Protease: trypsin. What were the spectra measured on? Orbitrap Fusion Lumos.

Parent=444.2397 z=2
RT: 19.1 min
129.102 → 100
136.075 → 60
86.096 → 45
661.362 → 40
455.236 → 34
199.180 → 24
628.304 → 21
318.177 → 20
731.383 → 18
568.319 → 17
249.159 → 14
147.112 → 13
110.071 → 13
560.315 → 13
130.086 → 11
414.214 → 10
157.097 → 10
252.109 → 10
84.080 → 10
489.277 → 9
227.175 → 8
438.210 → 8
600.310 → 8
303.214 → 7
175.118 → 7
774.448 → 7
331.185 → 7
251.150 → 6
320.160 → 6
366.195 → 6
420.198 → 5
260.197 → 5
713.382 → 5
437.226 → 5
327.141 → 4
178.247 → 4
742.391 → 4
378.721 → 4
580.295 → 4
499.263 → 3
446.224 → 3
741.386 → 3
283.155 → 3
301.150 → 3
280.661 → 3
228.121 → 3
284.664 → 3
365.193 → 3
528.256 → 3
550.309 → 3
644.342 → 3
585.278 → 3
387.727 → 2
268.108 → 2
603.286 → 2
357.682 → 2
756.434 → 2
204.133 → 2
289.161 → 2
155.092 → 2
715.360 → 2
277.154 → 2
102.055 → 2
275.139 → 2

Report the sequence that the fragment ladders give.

Neutral precursor mass: 886.465 Da, from m/z 444.2397 at charge 2+.

y ladder, starting at 19.018 for water plus a proton, read from the C-terminus:
y1 147.112: +128.094 = K
y2 204.133: +57.021 = G
y3 318.177: +114.044 = N
y4 455.236: +137.059 = H
y5 568.319: +113.083 = L/I
y6 731.383: +163.064 = Y
Interval from the last y ion to the full peptide (MH+): 156.09 = a gap that fits R, or G + V (order open)

The b-ion series, read from the N-terminus, with a start of 1.007 (one proton):
b? 157.097: +156.090 = a gap that fits R, or G + V (order open)
b? 320.160: +163.063 = Y

These steps get as far as [156.090 Da]YLHNGK, leaving the gaps open. I and L are not distinguished.

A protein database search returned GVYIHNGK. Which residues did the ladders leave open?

- GV: calculated 156.090, observed 156.090
The peptide's calculated mass is 886.466 Da.

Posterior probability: 99%
Labelled peaks: immonium K-NH3 84.080, immonium L/I 86.096, immonium H 110.071, a2 129.102, y1-NH3 130.086, immonium Y 136.075, y1 147.112, b2 157.097, y2 204.133, y4 2+ 228.121, int YI-CO 249.159, int IH 251.150, int HN 252.109, int YI 277.154, y5 2+ 284.664, y3-NH3 301.150, y3 318.177, b3 320.160, y6-NH3 2+ 357.682, int IHN 365.193, y6 2+ 366.195, int YIH 414.214, y4-H2O 437.226, y4-NH3 438.210, y4 455.236, int YIHN 528.256, y5 568.319, y6 731.383
Probable second peptide in the scan: ILTAGEKR, charge 2, m/z 444.27; its peaks: y1 175.118, b2 227.175, y2 303.214, y4 489.277, y5 560.315, y6 661.362, y7 774.448